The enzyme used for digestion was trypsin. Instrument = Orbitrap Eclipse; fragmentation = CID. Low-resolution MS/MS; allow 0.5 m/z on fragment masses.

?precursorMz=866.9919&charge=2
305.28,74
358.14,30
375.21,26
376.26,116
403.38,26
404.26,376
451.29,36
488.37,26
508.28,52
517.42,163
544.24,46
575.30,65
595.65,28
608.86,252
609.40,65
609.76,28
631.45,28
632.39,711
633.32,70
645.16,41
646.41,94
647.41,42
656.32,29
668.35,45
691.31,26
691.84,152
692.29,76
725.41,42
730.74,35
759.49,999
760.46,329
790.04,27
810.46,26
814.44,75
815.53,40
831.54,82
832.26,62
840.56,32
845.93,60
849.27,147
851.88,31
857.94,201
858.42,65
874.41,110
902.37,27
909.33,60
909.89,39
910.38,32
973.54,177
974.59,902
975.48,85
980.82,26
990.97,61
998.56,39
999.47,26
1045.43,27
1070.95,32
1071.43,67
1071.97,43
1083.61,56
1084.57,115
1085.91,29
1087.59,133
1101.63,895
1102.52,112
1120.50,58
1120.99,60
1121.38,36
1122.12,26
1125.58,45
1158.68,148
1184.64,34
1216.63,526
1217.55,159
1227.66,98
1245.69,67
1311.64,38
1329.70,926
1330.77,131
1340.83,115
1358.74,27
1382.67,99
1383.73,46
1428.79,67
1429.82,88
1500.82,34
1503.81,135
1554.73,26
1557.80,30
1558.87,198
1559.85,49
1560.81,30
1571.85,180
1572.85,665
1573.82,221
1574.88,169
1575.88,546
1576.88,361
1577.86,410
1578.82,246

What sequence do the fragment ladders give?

The neutral mass is 1731.969 Da for the 2+ precursor at m/z 866.9919.

The y ions, taken from the C-terminus, build up from water plus a proton (19.018):
y ion 375.21: +356.19 = residues not identified by this step
y ion 488.37: +113.16 = L/I
y ion 575.30: +86.93 = S
y ion 646.41: +71.11 = A
y ion 759.49: +113.08 = L/I
y ion 874.41: +114.92 = D
y ion 973.54: +99.13 = V
y ion 1101.63: +128.09 = Q
y ion 1216.63: +115.00 = D
y ion 1329.70: +113.07 = L/I
From the last y ion up to MH+: 403.28 = V with the terminal +304.21

Beginning at a proton (1.007), read the b ions from the N-terminus:
b1 404.26: +403.25 = V with the terminal +304.21
b2 517.42: +113.16 = L/I
b3 632.39: +114.97 = D
b ion 974.59: +342.20 = a gap, perhaps R + W
b ion 1087.59: +113.00 = L/I
b ion 1158.68: +71.09 = A
b ion 1245.69: +87.01 = S
b ion 1358.74: +113.05 = L/I
b ion 1429.82: +71.08 = A
b ion 1558.87: +129.05 = E
Last b -> MH+ - H2O (whole peptide): 156.10 = R

Matched peptide: [TMTpro]-VLDQVDLASIAER. Calculated mass: 1731.969 Da. Caveat: nothing in these steps tells L from I.

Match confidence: 99%
Matched peaks:
358.14	y3-NH3
375.21	y3
376.26	a1
404.26	b1
488.37	y4
517.42	b2
575.30	y5
608.86	y11^2+
632.39	b3
633.32	b3 iso1
646.41	y6
647.41	y6 iso1
759.49	y7
831.54	a5
857.94	prec-H2O^2+
874.41	y8
973.54	y9
974.59	b6
975.48	b6 iso1
1083.61	y10-H2O
1084.57	y10-NH3
1087.59	b7
1101.63	y10
1102.52	y10 iso1
1158.68	b8
1216.63	y11
1217.55	y11 iso1
1227.66	b9-H2O
1245.69	b9
1311.64	y12-H2O
1329.70	y12
1330.77	y12 iso1
1340.83	b10-H2O
1358.74	b10
1429.82	b11
1558.87	b12
1559.85	b12 iso1